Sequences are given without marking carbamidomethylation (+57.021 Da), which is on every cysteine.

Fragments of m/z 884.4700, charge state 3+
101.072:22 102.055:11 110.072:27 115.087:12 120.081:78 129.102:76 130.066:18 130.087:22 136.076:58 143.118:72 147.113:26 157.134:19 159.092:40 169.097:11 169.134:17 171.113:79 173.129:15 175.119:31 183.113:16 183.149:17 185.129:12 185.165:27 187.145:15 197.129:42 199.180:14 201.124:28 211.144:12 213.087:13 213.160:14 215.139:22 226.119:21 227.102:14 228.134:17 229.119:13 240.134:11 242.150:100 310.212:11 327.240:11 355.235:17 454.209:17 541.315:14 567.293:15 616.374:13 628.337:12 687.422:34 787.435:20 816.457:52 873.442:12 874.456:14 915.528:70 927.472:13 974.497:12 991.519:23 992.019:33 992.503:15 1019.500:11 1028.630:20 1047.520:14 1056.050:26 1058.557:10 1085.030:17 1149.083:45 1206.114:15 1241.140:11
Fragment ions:
y1: 147.113
y5: 616.374
y6: 687.422
y7: 816.457
y8: 915.528
y17++: 991.519
y18++: 1056.050
y19++: 1149.083
y21++: 1241.140
b2: 171.113
b3: 242.150
b4: 355.235
b5: 541.315
y1-H2O: 129.102
y1-NH3: 130.087
y2-NH3++: 130.066
y18-NH3++: 1047.520
a2: 143.118
a4: 327.240
int(LA-CO): 157.134
int(LA): 185.129
int(IV-CO): 185.165
int(VE-CO): 201.124
int(IV): 213.160
int(VE): 229.119
imm E: 102.055
imm F: 120.081
imm Y: 136.076
imm W: 159.092
y17++ 13C: 992.019
Rank 1: GLALWEAYREFESAIVEAARLEK
ID confidence: 99%
Next best: none found
PTMs: none
Error: +4.8 ppm
Share of listed intensity explained: 65%
Species: Homo sapiens
Order not fixed by the main ion series: G1-L2, A7-I15, A19-E22

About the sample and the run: Biological source: Homo sapiens. Experimental condition: material: fibroblast cells; treatment: interleukin 1-beta; extract: nuclear protein fraction; method: data-dependent LC-MS/MS, Q Exactive, label-free. Cleaved with trypsin. Peptide fragmentation: HCD.